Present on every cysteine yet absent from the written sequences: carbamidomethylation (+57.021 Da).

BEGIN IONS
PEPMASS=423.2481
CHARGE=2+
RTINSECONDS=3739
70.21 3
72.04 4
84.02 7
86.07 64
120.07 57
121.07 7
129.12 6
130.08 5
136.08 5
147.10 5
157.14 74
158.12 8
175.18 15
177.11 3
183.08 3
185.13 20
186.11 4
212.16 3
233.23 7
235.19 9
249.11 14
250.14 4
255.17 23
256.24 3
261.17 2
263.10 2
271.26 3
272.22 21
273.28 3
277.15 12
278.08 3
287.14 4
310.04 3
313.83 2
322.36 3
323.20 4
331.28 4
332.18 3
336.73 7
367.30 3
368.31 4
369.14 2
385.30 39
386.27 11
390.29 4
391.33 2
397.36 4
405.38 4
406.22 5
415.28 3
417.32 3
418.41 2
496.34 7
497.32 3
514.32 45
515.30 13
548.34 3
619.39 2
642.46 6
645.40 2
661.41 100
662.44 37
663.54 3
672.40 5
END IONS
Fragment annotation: 175.18 [y1 +R] | 272.22 [y2 +P] | 385.30 [y3 +L] | 514.32 [y4 +E] | 661.41 [y5 +F] | 185.13 [b2 +AL] | 255.17 [y2-NH3] | 367.30 [y3-H2O] | 368.31 [y3-NH3] | 496.34 [y4-H2O] | 157.14 [a2] | 86.07 [imm. L/I] | 120.07 [imm. F] | 386.27 [y3+i] | 515.30 [y4+i] | 662.44 [y5+i]
Call: ALFELPR 0.98
Modifications: none | Calculated mass: 844.4807 Da | Explained intensity: 72% | Backbone bonds with an ion: 5 of 6 | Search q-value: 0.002

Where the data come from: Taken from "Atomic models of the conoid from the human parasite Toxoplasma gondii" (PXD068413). Sample from Toxoplasma gondii. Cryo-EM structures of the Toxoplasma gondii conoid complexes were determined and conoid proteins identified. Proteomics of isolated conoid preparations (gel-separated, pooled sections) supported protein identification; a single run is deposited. Peptides were produced with trypsin as the protease. MS instrument: Orbitrap Eclipse. The fragment scans are low resolution (about ±0.5 m/z).